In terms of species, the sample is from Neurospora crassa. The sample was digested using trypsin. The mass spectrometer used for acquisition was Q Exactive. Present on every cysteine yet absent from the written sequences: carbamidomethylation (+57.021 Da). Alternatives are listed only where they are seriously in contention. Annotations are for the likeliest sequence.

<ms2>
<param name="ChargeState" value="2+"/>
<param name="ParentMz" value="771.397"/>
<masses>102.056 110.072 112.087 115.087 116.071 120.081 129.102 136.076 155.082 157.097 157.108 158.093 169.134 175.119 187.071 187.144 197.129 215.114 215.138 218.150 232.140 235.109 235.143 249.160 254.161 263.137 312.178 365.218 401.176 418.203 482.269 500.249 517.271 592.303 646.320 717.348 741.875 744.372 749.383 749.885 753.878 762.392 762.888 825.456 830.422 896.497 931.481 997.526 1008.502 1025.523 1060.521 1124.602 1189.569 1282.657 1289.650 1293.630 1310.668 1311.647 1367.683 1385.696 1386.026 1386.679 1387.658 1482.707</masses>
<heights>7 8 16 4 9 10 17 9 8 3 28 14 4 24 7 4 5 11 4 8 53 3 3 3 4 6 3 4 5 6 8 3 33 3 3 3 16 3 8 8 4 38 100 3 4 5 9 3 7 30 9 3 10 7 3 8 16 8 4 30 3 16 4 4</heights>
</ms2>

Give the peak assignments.
102.056: Imm-E
112.087: Imm-R-NH3
129.102: internal VG-CO
157.097: internal VG
157.108: y1-H2O+
158.093: y1-NH3+
169.134: internal PV-CO
175.119: y1+
187.071: internal GE
187.144: internal TL-CO
197.129: internal PV
215.114: y2-NH3+
215.138: internal TL
232.140: y2+
254.161: b2+
401.176: y4-NH3+
418.203: y4+
482.269: b4+
500.249: y5-NH3+
517.271: y5+
646.320: y6+
717.348: y7+
762.392: parent-H2O++
762.888: parent-NH3++
825.456: b7+
830.422: y8+
896.497: b8+
931.481: y9+
997.526: a9+
1008.502: b9-NH3+
1025.523: b9+
1060.521: y10+
1124.602: b10+
1189.569: y11+
1282.657: a12+
1293.630: b12-NH3+
1310.668: b12+
1367.683: b13+
1385.696: y13+

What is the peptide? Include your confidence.
RPVEETLAEVGEGR
Confidence: almost certain

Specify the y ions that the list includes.
y1, y2, y4, y5, y6, y7, y8, y9, y10, y11 and y13.

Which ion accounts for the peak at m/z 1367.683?
m/z 1367.683: b13+, the first 13 residues (RPVEETLAEVGEG), charge 1+.

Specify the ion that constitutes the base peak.
m/z 762.888 is identified as parent-NH3++, representing the whole peptide after loss of ammonia.

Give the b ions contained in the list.
b2, b4, b7, b8, b9, b10, b12 and b13.